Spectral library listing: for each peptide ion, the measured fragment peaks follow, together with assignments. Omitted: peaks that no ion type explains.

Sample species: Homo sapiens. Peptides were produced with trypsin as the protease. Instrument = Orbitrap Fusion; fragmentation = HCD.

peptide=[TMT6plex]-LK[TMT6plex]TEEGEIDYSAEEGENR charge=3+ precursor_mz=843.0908
136.076	182	immonium Y
175.119	282	y1+
187.071	71	internal EG
230.170	499	intact tag
272.135	150	y2-NH3+
289.162	334	y2+
315.259	84	a1+
343.253	124	b1+
465.804	230	b4++
475.226	317	y4+
530.326	215	b5++
558.835	160	b6++
604.266	175	y5+
623.356	787	b7++
679.899	187	b8++
733.309	116	y6+
737.414	999	b9++
804.347	169	y7+
818.946	91	b10++
837.090	74	p-H2O+++
853.458	172	b11-H2O++
862.464	137	b11++
891.381	326	y8+
1054.442	566	y9+
1169.470	328	y10+
1217.711	77	a7+
1245.712	140	b7+
1282.550	170	y11+
1468.616	186	y13+
Assignment confidence: 99%

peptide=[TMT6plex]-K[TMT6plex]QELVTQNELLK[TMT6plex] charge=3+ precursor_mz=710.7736
230.169	813	intact tag
358.244	93	b2++
376.275	770	y1+
422.767	999	b3++
479.309	813	b4++
489.358	604	y2+
528.843	553	b5++
570.361	163	b6-H2O++
579.368	281	b6++
602.440	357	y3+
634.393	91	b7-H2O++
643.395	211	b7++
700.419	214	b8++
705.100	160	p-NH3+++
731.484	213	y4+
764.939	229	b9++
844.528	200	b3+
845.527	394	y5+
957.608	257	b4+
973.589	131	y6+
1056.676	200	b5+
1074.633	206	y7+
Assignment confidence: 99%

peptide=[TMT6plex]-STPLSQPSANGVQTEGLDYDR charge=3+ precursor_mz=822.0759
157.096	147	internal GV
167.081	216	internal PS-H2O
172.072	115	internal NG
175.118	714	y1+
185.092	240	internal PS
216.097	132	internal SQ
230.170	205	intact tag
317.201	169	b1+
370.171	137	internal PSAN
390.253	103	a2+
400.238	98	b2-H2O+
418.249	959	b2+
427.192	222	internal PSANG
453.207	675	y3+
568.233	222	y4+
600.389	225	a4+
628.385	776	b4+
687.425	109	a5+
697.406	337	b5-H2O+
715.417	574	b5+
738.340	546	y6+
815.481	308	a6+
825.463	329	b6-H2O+
843.475	999	b6+
867.382	226	y7+
968.430	399	y8+
1078.481	129	y9-H2O+
1079.462	255	y9-NH3+
1096.488	431	y9+
1252.577	242	y11+
1366.622	180	y12+
1621.733	128	y15+
Assignment confidence: 99%